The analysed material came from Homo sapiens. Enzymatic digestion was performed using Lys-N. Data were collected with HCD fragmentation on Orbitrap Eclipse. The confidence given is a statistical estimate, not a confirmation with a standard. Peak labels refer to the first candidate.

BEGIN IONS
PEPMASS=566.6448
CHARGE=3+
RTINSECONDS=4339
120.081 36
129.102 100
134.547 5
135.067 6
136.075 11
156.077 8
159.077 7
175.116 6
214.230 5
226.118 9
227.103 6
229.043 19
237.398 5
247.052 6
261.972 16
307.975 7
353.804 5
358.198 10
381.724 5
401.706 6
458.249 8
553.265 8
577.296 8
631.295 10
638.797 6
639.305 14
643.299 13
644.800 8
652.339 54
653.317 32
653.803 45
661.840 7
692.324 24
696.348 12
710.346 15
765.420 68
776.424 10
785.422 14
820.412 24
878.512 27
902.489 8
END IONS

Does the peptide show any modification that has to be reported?
Negative.

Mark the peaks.
553.265 → y5
652.339 → y6
765.420 → y7
878.512 → y8
785.422 → y14 2+
577.296 → b5
692.324 → b6
820.412 → b7
776.424 → y14-H2O 2+
401.706 → b7-H2O 2+
458.249 → b8-H2O 2+
120.081 → immonium F
136.075 → immonium Y

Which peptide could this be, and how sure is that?
KGIDYDKLIVRFGSS
Confidence: 99%

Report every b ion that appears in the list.
b5, b6 and b7.